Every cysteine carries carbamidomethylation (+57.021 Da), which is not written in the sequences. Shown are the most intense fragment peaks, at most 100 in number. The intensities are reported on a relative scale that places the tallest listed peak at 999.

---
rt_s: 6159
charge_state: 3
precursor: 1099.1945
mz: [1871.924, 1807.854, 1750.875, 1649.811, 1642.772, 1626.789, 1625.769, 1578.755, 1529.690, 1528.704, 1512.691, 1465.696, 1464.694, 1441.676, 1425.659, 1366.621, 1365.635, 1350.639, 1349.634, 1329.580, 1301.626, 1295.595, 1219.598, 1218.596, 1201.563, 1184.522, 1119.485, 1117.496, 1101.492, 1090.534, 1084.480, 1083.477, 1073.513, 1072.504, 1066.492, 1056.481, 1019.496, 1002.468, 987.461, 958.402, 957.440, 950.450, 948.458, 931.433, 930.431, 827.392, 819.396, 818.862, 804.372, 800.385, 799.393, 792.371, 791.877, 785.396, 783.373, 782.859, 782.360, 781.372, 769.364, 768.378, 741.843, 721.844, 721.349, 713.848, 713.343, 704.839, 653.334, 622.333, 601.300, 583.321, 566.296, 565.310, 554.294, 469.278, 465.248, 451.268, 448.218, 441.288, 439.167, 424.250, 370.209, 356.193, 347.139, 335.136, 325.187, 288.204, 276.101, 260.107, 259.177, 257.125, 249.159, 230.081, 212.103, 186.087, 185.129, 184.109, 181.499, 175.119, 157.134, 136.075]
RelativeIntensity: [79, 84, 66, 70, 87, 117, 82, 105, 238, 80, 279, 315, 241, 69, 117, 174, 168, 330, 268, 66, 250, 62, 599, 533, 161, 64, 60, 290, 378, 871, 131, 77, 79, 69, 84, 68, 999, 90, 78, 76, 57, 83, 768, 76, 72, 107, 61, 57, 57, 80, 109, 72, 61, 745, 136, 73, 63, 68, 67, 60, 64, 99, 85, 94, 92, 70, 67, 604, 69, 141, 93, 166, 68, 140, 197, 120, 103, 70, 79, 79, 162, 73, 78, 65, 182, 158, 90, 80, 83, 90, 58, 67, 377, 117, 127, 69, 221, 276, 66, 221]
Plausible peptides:
  LAGQVNSEM[Oxidation]GNPNLGTALYMQAAYYGNYIR: possible, 55%
  LAGQVNSEMGNPNLGTALYM[Oxidation]QAAYYGNYIR: possible, 45%
Protein match: Rhoptry neck protein 2 (RON2, B6KV60)
Residues: 1235-1264
Peak labels, taking the likeliest candidate: 136.075 Imm-Y, 157.134 a2, 175.119 y1, 184.109 internal-NP-CO, 185.129 b2, 186.087 internal-GQ, 212.103 internal-NP, 257.125 internal-AGQ, 260.107 internal-MQ, 288.204 y2, 325.187 internal-PNL, 335.136 internal-YGN, 356.193 internal-AGQV, 370.209 b4, 448.218 internal-GNYI, 451.268 y3, 469.278 b5, 554.294 internal-PNLGTA, 565.310 y4, 566.296 b6-NH3, 583.321 b6, 622.333 y5, 785.396 y6, 799.393 b8, 931.433 y7-NH3, 948.458 y7, 1002.468 y8-NH3, 1019.496 y8, 1073.513 y9-NH3, 1090.534 y9, 1117.496 b11, 1201.563 y10-NH3, 1218.596 y10, 1219.598 y10 isotope, 1349.634 y11, 1350.639 y11 isotope, 1441.676 b14, 1512.691 y12, 1625.769 y13

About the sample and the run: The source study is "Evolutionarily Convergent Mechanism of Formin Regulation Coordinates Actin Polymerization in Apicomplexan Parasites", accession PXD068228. The origin of the sample is Toxoplasma gondii ME49. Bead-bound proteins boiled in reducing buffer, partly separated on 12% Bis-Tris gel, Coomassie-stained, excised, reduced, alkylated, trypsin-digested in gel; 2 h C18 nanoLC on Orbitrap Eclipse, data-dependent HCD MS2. Sample conditions: strain: ME49; extract: in-gel tryptic digest. For digestion, trypsin was used. Spectra from Orbitrap Eclipse.